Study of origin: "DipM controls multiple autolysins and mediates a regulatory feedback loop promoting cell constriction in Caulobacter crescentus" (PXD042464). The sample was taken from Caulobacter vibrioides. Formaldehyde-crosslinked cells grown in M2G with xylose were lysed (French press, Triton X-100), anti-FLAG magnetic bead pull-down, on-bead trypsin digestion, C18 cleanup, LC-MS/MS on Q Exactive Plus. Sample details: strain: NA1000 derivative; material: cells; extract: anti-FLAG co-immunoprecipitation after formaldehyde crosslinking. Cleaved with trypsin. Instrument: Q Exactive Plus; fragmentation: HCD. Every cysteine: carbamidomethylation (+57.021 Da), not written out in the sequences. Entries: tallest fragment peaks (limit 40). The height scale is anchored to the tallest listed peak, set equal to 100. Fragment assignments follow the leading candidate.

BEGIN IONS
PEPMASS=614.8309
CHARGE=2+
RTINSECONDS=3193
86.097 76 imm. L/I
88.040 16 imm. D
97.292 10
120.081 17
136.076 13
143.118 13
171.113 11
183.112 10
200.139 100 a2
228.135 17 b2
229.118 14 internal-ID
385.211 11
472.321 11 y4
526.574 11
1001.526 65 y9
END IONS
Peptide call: NIDDLADIALR (prob. 60%)
Precursor neutral mass: 1227.647 Da